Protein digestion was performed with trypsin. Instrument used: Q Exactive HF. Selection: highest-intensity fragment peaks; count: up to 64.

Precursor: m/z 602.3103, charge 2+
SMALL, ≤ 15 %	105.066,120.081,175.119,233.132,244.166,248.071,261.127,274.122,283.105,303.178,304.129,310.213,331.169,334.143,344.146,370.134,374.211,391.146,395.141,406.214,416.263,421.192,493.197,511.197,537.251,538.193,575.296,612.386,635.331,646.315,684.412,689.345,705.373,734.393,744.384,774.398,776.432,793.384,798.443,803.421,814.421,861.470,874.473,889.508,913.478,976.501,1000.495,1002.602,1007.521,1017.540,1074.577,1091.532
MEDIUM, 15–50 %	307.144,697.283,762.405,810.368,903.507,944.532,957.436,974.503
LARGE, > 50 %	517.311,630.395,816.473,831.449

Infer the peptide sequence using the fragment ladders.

The precursor is at m/z 602.3103, its charge is 2+, and its neutral mass is 1202.606 Da.

Here is the y series, read from the C-terminus and starting from water plus a proton (19.018):
y1 175.119: +156.101 = R
y? 303.178: +128.059 = perhaps Q, or A + G (order unknown)
y? 416.263: +113.085 = L/I
y? 517.311: +101.048 = T
y? 630.395: +113.084 = L/I
y? 816.473: +186.078 = W
y? 903.507: +87.034 = S
y? 1074.577: +171.070 = perhaps G + N (order unknown)
Between the last y ion and the whole peptide (MH+): 129.04 = E

So far the sequence reads E<171.070>SWLTL<128.059>R, with masses in place of the unread parts. L is written for L/I.

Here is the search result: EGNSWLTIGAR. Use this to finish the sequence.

171.070 Da is GN, whose residues add up to 171.064.
128.059 Da is GA, whose residues add up to 128.059.
Total: 1202.604 Da calculated, 1202.606 Da from the precursor.

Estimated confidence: high
Interpreted peaks: [(175.119, "y1"), (283.105, "b3-H2O"), (303.178, "y3"), (370.134, "b4-H2O"), (416.263, "y4"), (517.311, "y5"), (612.386, "y6-H2O"), (630.395, "y6"), (816.473, "y7"), (903.507, "y8"), (1074.577, "y10")]